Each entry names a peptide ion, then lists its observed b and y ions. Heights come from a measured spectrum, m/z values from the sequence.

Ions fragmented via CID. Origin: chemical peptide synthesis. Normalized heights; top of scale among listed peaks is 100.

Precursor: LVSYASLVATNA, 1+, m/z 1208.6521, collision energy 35
    534.29,5% <b5>
    588.34,4% <y6>
    621.32,12% <b6>
    675.37,11% <y7>
    734.41,43% <b7>
    746.40,8% <y8>
    833.48,100% <b8>
    904.51,78% <b9>
    909.47,5% <y9>
    996.50,11% <y10>
    1005.56,70% <b10>
    1119.60,76% <b11>

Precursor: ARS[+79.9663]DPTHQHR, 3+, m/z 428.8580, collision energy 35
    175.12,7% <y1>
    220.62,2% <y3^2>
    228.15,2% <b2>
    289.15,11% <y4^2>
    312.18,5% <y2>
    339.68,3% <y5^2>
    354.64,1% <b6^2>
    388.20,100% <y6^2>
    423.17,8% <b7^2>
    440.24,8% <y3>
    445.71,4% <y7^2>
    487.20,4% <b8^2>
    510.17,35% <b4>
    529.21,3% <y8^2>
    555.73,5% <b9^2>
    577.30,7% <y4>

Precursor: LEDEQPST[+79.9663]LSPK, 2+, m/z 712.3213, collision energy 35
    243.13,6% <b2>
    244.17,12% <y2>
    331.20,30% <y3>
    358.16,8% <b3>
    444.28,8% <y4>
    469.22,7% <y8^2>
    487.20,12% <b4>
    533.74,1% <y9^2>
    591.26,8% <y10^2>
    615.26,45% <b5>
    625.30,6% <y5>
    655.78,3% <y11^2>
    799.35,2% <b7>
    809.38,100% <y7>
    937.44,4% <y8>
    1066.48,1% <y9>
    1093.44,10% <b9>
    1180.48,7% <b10>
    1181.51,17% <y10>

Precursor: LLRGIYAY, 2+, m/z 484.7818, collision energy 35
    182.08,46% <y1>
    227.18,3% <b2>
    253.12,22% <y2>
    371.70,1% <y6^2>
    383.28,4% <b3>
    394.24,17% <b7^2>
    416.18,13% <y3>
    440.30,1% <b4>
    553.38,27% <b5>
    586.29,1% <y5>
    716.45,39% <b6>
    742.39,8% <y6>
    787.48,100% <b7>

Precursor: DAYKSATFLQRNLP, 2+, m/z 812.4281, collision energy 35
    350.13,5% <b3>
    478.23,4% <b4>
    499.30,12% <y4>
    530.30,4% <y9^2>
    565.26,10% <b5>
    627.36,34% <y5>
    636.30,7% <b6>
    637.86,22% <y11^2>
    698.35,8% <b12^2>
    719.40,30% <y12^2>
    737.35,7% <b7>
    740.44,27% <y6>
    754.91,30% <y13^2>
    884.41,5% <b8>
    887.51,32% <y7>
    988.56,45% <y8>
    997.50,5% <b9>
    1059.59,40% <y9>
    1125.56,4% <b10>
    1146.63,100% <y10>
    1274.72,7% <y11>

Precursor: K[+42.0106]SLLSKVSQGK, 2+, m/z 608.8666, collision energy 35
    204.13,10% <y2>
    258.14,23% <b2>
    259.65,4% <y5^2>
    286.18,1% <b5^2>
    332.19,6% <y3>
    367.21,3% <y7^2>
    371.23,69% <b3>
    419.22,45% <y4>
    423.76,4% <y8^2>
    443.27,5% <b8^2>
    480.30,16% <y9^2>
    484.31,19% <b4>
    507.30,2% <b9^2>
    518.29,39% <y5>
    523.81,11% <y10^2>
    535.81,8% <b10^2>
    571.34,7% <b5>
    646.39,27% <y6>
    699.44,4% <b6>
    733.42,100% <y7>
    798.51,31% <b7>
    846.50,73% <y8>
    885.54,13% <b8>
    959.59,49% <y9>
    1013.60,17% <b9>
    1046.62,12% <y10>
    1070.62,25% <b10>

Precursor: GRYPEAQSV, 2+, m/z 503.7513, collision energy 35
    205.12,38% <y2>
    214.13,4% <b2>
    333.18,9% <y3>
    337.67,2% <b6^2>
    377.19,9% <b3>
    401.70,18% <b7^2>
    404.21,7% <y4>
    445.21,100% <b8^2>
    474.25,2% <b4>
    603.29,13% <b5>
    630.31,10% <y6>
    674.33,17% <b6>
    793.37,6% <y7>
    802.38,83% <b7>
    889.42,11% <b8>

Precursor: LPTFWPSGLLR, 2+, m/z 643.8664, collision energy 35
    211.14,4% <b2>
    288.20,6% <y2>
    312.19,8% <b3>
    401.29,3% <y3>
    458.31,7% <y4>
    459.26,18% <b4>
    488.27,4% <y8^2>
    538.80,2% <y9^2>
    545.34,10% <y5>
    587.32,100% <y10^2>
    742.39,2% <b6>
    828.47,95% <y7>
    829.42,44% <b7>
    975.54,31% <y8>
    999.53,2% <b9>
    1076.59,31% <y9>
    1112.61,3% <b10>
    1173.64,2% <y10>

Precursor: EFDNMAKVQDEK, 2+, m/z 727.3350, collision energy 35
    276.16,29% <y2>
    277.12,4% <b2>
    373.71,23% <y6^2>
    391.18,32% <y3>
    392.15,13% <b3>
    474.74,2% <y8^2>
    506.19,4% <b4>
    519.24,54% <y4>
    532.25,26% <b9^2>
    589.28,46% <y10^2>
    618.31,100% <y5>
    637.23,1% <b5>
    654.28,2% <b11^2>
    662.81,15% <y11^2>
    746.40,1% <y6>
    817.44,1% <y7>
    836.36,23% <b7>
    935.43,18% <b8>
    1062.52,24% <y9>
    1063.49,23% <b9>
    1177.55,18% <y10>
    1178.51,30% <b10>
    1307.56,8% <b11>
    1324.62,3% <y11>

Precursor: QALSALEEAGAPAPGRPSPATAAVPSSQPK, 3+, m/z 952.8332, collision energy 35
    643.34,9% <y6>
    669.36,3% <y14^2>
    713.38,1% <b7>
    742.41,2% <y7>
    747.41,1% <y15^2>
    760.40,5% <b16^2>
    813.45,2% <y8>
    824.44,46% <y17^2>
    842.43,3% <b8>
    859.96,2% <y18^2>
    884.48,2% <y9>
    908.49,100% <y19^2>
    913.46,7% <b9>
    936.48,2% <b20^2>
    944.01,12% <y20^2>
    970.48,3% <b10>
    972.52,33% <y21^2>
    985.53,2% <y10>
    1008.04,15% <y22^2>
    1041.52,18% <b11>
    1072.56,12% <y23^2>
    1107.58,7% <b24^2>
    1137.08,12% <y24^2>
    1138.57,5% <b12>
    1153.62,2% <y12>
    1193.62,10% <y25^2>
    1209.61,9% <b13>
    1229.14,4% <y26^2>
    1272.66,8% <y27^2>
    1329.20,4% <y28^2>
    1337.71,8% <y14>
    1519.79,1% <b16>